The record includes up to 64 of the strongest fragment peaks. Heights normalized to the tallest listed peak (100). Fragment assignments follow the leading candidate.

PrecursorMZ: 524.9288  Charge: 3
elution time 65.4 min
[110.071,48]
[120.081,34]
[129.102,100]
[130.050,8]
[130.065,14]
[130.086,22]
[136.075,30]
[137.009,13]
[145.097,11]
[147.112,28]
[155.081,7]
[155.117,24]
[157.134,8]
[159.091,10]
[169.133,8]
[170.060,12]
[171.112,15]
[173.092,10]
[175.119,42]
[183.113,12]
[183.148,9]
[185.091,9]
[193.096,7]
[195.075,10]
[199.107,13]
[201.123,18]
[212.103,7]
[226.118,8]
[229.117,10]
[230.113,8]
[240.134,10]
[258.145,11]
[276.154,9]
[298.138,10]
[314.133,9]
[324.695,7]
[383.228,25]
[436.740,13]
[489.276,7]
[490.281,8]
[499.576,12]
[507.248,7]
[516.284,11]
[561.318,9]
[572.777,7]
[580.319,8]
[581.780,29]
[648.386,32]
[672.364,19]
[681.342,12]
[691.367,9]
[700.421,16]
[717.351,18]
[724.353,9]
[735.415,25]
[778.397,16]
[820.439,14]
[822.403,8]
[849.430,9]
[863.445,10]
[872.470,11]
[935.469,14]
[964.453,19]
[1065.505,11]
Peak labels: 110.07 imm. H | 175.12 y1 | 120.08 imm. F | 648.39 y5 | 735.42 y6 | 436.74 y7++ | 681.34 y12++ | 872.47 y7 | 195.08 b2-NH3 | 580.32 y10++ | 324.70 y5++ | 212.10 b2
Peptide: NPSDSTVHSPFTKR, probability 90%
Mods: none
Chemical formula: C67H105N21O23
Observed mass: 1571.765 Da
Stretches of unproven order: N1-P2, S3-D4, S5-V7, P10-K13

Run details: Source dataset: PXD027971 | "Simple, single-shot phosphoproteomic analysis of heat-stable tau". Organisms in this study: Macaca mulatta and Rattus norvegicus. The enzyme used for digestion was trypsin. Recorded on Q Exactive.